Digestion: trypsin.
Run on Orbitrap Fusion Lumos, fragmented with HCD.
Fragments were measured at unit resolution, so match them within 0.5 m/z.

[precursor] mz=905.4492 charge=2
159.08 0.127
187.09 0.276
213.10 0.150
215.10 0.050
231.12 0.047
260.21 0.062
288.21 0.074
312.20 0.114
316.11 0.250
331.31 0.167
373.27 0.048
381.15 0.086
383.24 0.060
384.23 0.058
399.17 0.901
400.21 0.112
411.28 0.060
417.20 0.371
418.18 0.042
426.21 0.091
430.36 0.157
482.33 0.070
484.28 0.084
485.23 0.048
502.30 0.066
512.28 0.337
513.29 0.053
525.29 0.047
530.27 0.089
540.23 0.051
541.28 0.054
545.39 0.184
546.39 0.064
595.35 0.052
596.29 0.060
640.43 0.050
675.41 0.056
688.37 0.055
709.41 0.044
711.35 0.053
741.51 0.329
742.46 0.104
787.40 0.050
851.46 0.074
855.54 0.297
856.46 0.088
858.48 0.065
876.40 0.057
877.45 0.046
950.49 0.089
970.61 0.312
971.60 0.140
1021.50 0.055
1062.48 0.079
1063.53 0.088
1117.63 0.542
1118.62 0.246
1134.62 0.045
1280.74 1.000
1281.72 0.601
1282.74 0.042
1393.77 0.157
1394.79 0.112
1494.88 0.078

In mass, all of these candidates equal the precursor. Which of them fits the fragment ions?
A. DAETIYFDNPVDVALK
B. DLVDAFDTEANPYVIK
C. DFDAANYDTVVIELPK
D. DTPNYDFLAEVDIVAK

Choose A, DAETIYFDNPVDVALK. b and y ions matched in the spectrum: 16 for A, 3 for B, 0 for C and 2 for D.

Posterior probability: 99%
Peak annotations:
159.08: a2
187.09: b2
260.21: y2
288.21: a3
316.11: b3
331.31: y3
399.17: b4-H2O
400.21: b4-H2O M+1
417.20: b4
418.18: b4 M+1
430.36: y4
502.30: a5
512.28: b5-H2O
530.27: b5
545.39: y5
546.39: y5 M+1
675.41: b6-H2O
688.37: y12-H2O^2
741.51: y7
742.46: y7 M+1
855.54: y8
856.46: y8 M+1
970.61: y9
971.60: y9 M+1
1117.63: y10
1118.62: y10 M+1
1280.74: y11
1281.72: y11 M+1
1393.77: y12
1394.79: y12 M+1
1494.88: y13